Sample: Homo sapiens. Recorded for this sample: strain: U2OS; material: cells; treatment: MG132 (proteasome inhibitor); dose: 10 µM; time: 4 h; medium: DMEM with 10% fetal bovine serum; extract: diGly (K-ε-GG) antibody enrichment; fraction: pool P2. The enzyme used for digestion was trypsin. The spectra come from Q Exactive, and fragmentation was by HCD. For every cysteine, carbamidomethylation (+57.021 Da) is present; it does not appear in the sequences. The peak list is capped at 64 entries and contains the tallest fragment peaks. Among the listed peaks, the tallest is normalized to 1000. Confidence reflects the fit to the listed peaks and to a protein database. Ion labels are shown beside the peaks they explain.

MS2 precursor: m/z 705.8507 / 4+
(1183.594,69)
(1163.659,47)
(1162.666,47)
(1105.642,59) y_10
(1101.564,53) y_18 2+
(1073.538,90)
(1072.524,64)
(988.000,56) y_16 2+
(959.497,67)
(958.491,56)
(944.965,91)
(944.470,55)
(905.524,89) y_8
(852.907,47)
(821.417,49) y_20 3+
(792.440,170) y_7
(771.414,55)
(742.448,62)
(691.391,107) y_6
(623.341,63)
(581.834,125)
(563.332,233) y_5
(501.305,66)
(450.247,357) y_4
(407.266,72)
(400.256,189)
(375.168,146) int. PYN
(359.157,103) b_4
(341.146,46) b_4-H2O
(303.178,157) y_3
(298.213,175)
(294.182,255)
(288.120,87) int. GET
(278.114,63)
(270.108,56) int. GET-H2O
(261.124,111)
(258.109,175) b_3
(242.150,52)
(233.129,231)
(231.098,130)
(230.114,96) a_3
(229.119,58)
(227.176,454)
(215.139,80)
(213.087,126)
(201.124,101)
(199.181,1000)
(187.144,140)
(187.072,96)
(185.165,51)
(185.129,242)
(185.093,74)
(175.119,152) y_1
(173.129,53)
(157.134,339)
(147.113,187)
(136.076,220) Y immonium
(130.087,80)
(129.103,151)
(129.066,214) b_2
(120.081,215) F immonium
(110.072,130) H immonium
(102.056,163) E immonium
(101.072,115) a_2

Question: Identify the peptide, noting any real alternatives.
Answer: AGETPYNIDCSHQK(+114.04)SILTQIFGAR
Confidence: 0.99

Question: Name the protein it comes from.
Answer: Kinase D-interacting substrate of 220 kDa (KIDINS220, Q9ULH0), residues 403 to 426.

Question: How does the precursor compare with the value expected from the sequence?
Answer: Taking 705.8488 as the calculated m/z, the error equals +2.7 ppm.

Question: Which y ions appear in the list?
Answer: y1, y3, y4, y5, y6, y7, y8, y10, y16, y18 and y20.